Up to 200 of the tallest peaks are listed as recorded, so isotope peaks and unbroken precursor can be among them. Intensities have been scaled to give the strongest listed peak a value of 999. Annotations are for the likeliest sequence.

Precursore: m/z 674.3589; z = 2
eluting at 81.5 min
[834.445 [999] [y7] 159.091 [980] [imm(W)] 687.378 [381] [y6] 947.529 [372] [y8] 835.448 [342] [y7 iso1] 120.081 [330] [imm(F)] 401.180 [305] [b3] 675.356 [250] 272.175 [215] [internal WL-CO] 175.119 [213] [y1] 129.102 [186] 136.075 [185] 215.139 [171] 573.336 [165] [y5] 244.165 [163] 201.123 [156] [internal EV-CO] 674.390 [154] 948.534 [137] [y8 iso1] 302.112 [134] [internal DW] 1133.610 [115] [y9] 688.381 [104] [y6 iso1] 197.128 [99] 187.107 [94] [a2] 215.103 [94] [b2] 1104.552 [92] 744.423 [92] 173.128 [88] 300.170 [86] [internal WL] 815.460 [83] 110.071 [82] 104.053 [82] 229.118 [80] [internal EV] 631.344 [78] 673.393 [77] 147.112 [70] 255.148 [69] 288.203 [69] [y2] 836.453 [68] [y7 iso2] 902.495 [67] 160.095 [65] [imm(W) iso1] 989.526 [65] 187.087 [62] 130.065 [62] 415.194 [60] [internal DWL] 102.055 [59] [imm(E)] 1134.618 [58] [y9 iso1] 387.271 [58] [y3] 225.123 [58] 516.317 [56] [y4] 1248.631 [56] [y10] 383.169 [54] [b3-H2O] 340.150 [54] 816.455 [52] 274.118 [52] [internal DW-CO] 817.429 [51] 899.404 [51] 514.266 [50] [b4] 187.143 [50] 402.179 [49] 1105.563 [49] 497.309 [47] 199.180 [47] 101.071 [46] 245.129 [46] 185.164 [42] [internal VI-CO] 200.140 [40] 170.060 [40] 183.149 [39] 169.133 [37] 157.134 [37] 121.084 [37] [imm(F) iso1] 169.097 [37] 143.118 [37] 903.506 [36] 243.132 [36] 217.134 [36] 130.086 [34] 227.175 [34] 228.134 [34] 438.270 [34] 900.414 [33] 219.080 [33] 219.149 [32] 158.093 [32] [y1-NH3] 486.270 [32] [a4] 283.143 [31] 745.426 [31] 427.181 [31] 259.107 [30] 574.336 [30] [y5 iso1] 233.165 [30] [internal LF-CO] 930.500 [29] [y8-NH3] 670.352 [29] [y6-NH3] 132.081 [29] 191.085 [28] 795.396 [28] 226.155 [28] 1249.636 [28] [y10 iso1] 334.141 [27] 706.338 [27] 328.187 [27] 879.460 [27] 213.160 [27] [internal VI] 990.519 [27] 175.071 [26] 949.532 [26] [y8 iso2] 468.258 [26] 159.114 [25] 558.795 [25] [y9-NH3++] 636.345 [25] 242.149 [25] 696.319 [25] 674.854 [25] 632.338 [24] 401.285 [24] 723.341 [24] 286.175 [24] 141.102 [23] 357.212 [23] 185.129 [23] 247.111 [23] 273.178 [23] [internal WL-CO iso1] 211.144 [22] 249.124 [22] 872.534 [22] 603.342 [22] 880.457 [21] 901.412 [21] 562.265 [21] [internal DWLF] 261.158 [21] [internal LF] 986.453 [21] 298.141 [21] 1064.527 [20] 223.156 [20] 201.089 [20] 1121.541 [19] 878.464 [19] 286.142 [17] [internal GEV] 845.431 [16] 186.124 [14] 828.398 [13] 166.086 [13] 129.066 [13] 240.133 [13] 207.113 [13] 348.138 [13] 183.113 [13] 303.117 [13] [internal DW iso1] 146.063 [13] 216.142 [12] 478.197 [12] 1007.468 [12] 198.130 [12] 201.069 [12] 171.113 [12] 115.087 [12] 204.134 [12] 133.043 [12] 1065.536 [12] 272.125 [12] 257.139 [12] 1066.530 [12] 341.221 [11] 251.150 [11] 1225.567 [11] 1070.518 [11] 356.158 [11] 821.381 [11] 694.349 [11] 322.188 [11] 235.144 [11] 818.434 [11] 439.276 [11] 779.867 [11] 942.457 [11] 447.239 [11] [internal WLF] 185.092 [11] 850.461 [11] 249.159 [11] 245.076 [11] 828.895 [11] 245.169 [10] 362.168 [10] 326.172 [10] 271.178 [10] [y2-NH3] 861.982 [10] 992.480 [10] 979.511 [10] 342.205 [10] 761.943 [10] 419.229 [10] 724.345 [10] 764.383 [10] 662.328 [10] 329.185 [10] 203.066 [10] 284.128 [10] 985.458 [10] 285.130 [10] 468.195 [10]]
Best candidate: VDWLFNGEVIR, high, 99%
Mods: none | Theoretical neutral mass: 1346.6983 Da | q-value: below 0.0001

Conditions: The sample originates from Nasonia vitripennis. Digestion of the proteins employed trypsin. Acquisition was done on Q Exactive HF.